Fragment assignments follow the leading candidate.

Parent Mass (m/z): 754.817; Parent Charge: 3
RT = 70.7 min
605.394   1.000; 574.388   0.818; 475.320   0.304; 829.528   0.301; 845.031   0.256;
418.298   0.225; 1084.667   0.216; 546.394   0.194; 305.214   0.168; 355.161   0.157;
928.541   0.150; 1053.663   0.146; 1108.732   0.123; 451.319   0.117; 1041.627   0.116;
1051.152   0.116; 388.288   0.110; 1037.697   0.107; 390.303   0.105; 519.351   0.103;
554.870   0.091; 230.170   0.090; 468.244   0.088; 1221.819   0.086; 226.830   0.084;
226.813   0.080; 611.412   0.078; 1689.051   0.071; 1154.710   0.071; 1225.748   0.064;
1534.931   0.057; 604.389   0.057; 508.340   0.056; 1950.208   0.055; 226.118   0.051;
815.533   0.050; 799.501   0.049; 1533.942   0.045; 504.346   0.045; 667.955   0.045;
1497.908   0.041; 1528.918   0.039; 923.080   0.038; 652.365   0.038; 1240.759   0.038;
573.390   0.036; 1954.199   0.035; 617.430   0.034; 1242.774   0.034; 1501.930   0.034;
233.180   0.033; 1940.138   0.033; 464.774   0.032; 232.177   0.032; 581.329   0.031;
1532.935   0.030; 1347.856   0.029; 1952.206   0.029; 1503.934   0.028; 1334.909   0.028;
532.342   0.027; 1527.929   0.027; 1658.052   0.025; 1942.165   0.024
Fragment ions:
- y1 +K[TMTpro], 451.319
- y2 +G, 508.340
- y3 +P, 605.394
- y4 +K[TMTpro], 1037.697
- y4^2+, 519.351
- y5 +A, 1108.732
- y5^2+, 554.870
- y6 +I, 1221.819
- y6^2+, 611.412
- y7 +I, 1334.909
- y7^2+, 667.955
- y10 +PQE, 1689.051
- y10^2+, 845.031
- y12^2+ +GV, 923.080
- b1 +[TMTpro]-I, 418.298
- b2 +G, 475.320
- b3 +V, 574.388
- b5 +PQ, 799.501
- b6 +E, 928.541
- b7 +I, 1041.627
- b8 +I, 1154.710
- b9 +A, 1225.748
- b10 +K[TMTpro], 1658.052
- b10^2+, 829.528
- a1, 390.303
- a3, 546.394
- int. PQ, 226.118
- int. PQE, 355.161
- int. PQEI, 468.244
- int. AK[TMTpro], 504.346
- int. PQEII, 581.329
- int. IAK[TMTpro], 617.430
- int. PQEIIA, 652.365
- intact tag, 305.214
Top hit: [TMTpro]-IGVPQEIIAK[TMTpro]PGK[TMTpro] - 99%
Modifications: a TMTpro tag on the N-terminus, a TMTpro tag on K10 and a TMTpro tag on K13; Intensity explained: 76%; Backbone bonds with an ion: 11 of 12; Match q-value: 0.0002; Protein: Putative integral membrane protein containing HD domain (Bd2421, Q6MKH2); Protein's organism: Bdellovibrio bacteriovorus; Precursor neutral mass: 2261.429 Da

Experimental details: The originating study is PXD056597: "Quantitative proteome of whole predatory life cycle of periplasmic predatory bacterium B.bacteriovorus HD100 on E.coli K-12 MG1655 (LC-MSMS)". The sample analysed here came from Bdellovibrio bacteriovorus HD100. Conditions of this sample: strain: HD100 and K-12 MG1655; material: cell pellet; genotype: wild type; medium: Ca/HEPES buffer. Cleaved with trypsin. Acquisition was done on Orbitrap Fusion Lumos.